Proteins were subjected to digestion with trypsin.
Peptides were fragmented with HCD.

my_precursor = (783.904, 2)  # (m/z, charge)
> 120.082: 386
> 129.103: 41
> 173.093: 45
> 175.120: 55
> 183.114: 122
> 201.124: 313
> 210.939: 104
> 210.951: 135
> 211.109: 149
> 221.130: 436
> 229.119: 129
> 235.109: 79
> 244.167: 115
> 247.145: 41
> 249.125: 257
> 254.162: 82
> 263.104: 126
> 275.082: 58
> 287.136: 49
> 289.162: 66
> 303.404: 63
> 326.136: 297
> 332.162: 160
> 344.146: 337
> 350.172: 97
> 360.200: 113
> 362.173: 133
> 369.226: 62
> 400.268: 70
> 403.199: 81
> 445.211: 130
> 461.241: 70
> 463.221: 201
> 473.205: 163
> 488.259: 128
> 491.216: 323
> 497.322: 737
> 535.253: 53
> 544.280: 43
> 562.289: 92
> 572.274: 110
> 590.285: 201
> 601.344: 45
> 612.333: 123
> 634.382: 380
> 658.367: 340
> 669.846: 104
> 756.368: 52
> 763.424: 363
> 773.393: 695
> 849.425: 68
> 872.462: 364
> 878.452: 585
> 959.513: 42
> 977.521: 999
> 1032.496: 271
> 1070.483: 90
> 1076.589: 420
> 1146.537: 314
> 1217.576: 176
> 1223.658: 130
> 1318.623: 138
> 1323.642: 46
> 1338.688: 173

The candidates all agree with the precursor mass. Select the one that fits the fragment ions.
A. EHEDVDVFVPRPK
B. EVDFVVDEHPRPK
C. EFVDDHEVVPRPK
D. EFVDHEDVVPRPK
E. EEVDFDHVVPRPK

Answer: B

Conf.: 99%
Peak identities:
  120.082 imm(F)
  129.103 y1-H2O
  201.124 a2
  211.109 b2-H2O
  229.119 b2
  235.109 internal DF-CO
  244.167 y2
  247.145 internal FV
  254.162 internal PR
  263.104 internal DF
  326.136 b3-H2O
  344.146 b3
  362.173 internal VDF
  400.268 y3
  461.241 internal VDFV
  463.221 a4
  473.205 b4-H2O
  491.216 b4
  497.322 y4
  562.289 a5
  572.274 b5-H2O
  590.285 b5
  612.333 y10++
  634.382 y5
  669.846 y11++
  763.424 y6
  878.452 y7
  959.513 y8-H2O
  977.521 y8
  1070.483 b9
  1076.589 y9
  1223.658 y10
  1323.642 b11
  1338.688 y11